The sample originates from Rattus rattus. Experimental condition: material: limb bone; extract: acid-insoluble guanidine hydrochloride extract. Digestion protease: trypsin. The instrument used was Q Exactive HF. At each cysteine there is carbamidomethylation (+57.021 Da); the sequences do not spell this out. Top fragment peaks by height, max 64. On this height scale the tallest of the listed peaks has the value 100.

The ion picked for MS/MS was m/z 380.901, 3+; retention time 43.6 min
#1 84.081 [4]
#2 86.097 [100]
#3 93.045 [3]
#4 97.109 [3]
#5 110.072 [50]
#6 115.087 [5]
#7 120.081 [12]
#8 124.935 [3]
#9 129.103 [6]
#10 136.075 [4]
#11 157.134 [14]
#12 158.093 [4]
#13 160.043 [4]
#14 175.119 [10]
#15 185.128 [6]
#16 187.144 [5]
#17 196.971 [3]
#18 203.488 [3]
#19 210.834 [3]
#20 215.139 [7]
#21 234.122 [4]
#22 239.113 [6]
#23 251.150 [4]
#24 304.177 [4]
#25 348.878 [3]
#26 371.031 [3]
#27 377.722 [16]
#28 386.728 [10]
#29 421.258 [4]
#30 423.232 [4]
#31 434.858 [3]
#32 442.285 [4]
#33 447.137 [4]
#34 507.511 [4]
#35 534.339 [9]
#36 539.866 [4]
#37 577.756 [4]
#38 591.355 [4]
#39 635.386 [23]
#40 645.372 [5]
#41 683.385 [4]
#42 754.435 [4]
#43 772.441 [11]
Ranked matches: {"LAALHTLFVR": 0.99}
Modified residues: none
Monoisotopic mass: 1139.6815 Da
Explained intensity: 78%
Bonds covered: 6 of 9
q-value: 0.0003
Residues the ladder does not order: L1-A2, A3-L4, F8-V9
Marked peaks:
#1 84.081 [4] (?)
#2 86.097 [100] (immonium L/I)
#3 93.045 [3] (?)
#4 97.109 [3] (?)
#5 110.072 [50] (immonium H)
#6 115.087 [5] (?)
#7 120.081 [12] (immonium F)
#8 124.935 [3] (?)
#9 129.103 [6] (?)
#10 136.075 [4] (?)
#11 157.134 [14] (a2)
#12 158.093 [4] (y1-NH3)
#13 160.043 [4] (?)
#14 175.119 [10] (y1)
#15 185.128 [6] (b2)
#16 187.144 [5] (int TL-CO)
#17 196.971 [3] (?)
#18 203.488 [3] (?)
#19 210.834 [3] (?)
#20 215.139 [7] (int TL)
#21 234.122 [4] (?)
#22 239.113 [6] (int HT)
#23 251.150 [4] (int LH)
#24 304.177 [4] (b6++)
#25 348.878 [3] (?)
#26 371.031 [3] (?)
#27 377.722 [16] (y6-H2O++)
#28 386.728 [10] (y6++)
#29 421.258 [4] (y3)
#30 423.232 [4] (int ALHT)
#31 434.858 [3] (?)
#32 442.285 [4] (?)
#33 447.137 [4] (?)
#34 507.511 [4] (?)
#35 534.339 [9] (y4)
#36 539.866 [4] (?)
#37 577.756 [4] (?)
#38 591.355 [4] (?)
#39 635.386 [23] (y5)
#40 645.372 [5] (?)
#41 683.385 [4] (?)
#42 754.435 [4] (y6-H2O)
#43 772.441 [11] (y6)